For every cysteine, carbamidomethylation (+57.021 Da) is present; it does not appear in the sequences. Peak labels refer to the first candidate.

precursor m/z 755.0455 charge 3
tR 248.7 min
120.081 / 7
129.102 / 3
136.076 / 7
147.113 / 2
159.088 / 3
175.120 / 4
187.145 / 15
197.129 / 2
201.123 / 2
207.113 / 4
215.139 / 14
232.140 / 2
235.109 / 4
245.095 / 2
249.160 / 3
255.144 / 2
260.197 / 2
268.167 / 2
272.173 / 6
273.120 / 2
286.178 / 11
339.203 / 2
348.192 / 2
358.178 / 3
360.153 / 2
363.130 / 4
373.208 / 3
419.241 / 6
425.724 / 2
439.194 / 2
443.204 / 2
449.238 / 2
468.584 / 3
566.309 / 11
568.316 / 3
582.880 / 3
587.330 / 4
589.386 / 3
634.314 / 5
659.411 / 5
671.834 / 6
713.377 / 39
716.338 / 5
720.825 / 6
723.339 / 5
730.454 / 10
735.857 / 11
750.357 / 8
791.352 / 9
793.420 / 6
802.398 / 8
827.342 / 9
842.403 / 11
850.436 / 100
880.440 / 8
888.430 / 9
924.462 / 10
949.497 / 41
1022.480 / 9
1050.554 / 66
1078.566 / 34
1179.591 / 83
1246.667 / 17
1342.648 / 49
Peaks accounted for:
850.436 → y6
1179.591 → y9
1050.554 → y8
1342.648 → y10
949.497 → y7
713.377 → y5
187.145 → a2
215.139 → b2
842.403 → y14-H2O^2
286.178 → b3
566.309 → y4
136.076 → Y immonium
120.081 → F immonium
272.173 → y2
671.834 → y10^2
419.241 → y3
175.120 → y1
207.113 → internal AY-CO
235.109 → internal AY
268.167 → b3-H2O
360.153 → internal STGN
348.192 → internal LAY
449.238 → b4
201.123 → internal LS
255.144 → y2-NH3
197.129 → b2-H2O
425.724 → y6^2
273.120 → internal TGN
Matches:
* TLAYLSTGNYETVHFFFPR	99%
Chemical formula: C108H151N25O29
Share of listed intensity explained: 69%
Cleavages seen: 13 of 18
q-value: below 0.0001
Protein match: Transmembrane protein (BN1205_073300, A0A125YW27)
Taxon: Toxoplasma gondii
Order not fixed by the main ion series: T1-L2, L5-N9

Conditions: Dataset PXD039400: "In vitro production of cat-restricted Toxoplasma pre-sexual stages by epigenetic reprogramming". Species listed for the study: Homo sapiens and Toxoplasma gondii RH. Conditions of this sample: strain: RH AP2XII-1 mAID / AP2XI-2 mAID; material: infected human foreskin fibroblast cells; genotype: AP2XII-1 and AP2XI-2 conditional double knockdown (auxin-inducible degron); treatment: indole-3-acetic acid (AP2 depletion); time: 48 h; medium: DMEM with 10% fetal bovine serum. Enzyme used for proteolysis: trypsin. Recorded on Q Exactive HF.